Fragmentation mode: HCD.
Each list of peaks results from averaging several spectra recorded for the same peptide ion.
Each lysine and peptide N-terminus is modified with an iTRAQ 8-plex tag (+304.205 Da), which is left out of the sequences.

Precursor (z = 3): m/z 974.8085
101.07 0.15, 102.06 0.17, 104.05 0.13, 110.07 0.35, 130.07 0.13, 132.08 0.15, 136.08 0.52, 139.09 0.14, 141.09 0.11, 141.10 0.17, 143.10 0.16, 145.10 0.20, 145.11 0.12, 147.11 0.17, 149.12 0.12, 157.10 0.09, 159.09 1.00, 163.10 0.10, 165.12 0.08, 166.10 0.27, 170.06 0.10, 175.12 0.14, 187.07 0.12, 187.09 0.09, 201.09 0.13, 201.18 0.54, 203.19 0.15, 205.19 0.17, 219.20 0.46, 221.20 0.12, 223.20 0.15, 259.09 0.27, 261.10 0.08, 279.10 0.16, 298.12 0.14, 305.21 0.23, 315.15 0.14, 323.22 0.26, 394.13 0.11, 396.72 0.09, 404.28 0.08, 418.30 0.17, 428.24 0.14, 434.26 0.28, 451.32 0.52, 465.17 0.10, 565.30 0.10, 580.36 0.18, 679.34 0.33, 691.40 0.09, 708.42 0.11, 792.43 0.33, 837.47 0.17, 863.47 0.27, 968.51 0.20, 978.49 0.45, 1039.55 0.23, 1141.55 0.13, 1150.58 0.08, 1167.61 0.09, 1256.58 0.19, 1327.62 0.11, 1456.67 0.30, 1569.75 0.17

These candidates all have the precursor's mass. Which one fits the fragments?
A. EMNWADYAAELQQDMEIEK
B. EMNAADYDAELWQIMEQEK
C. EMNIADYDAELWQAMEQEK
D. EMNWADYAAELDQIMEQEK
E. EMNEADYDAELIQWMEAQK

C - EMNIADYDAELWQAMEQEK. Matched b and y ions per candidate: 5 for A, 8 for B, 18 for C, 8 for D and 4 for E.

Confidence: very high, 99%
Ion assignments:
mz,ion
101.07,Imm-Q
102.06,Imm-E
104.05,Imm-M
136.08,Imm-Y
159.09,Imm-W
187.07,internal AD
201.09,internal AE
261.10,internal ME
279.10,internal DY
305.21,intact tag
315.15,internal WQ
394.13,internal DYD
428.24,internal LWQ
434.26,b1+
451.32,y1+
465.17,internal ADYD
565.30,b2+
580.36,y2+
679.34,b3+
691.40,y3-NH3+
708.42,y3+
792.43,b4+
837.47,y4+
863.47,b5+
968.51,y5+
978.49,b6+
1039.55,y6+
1141.55,b7+
1150.58,y7-NH3+
1167.61,y7+
1256.58,b8+
1327.62,b9+
1456.67,b10+
1569.75,b11+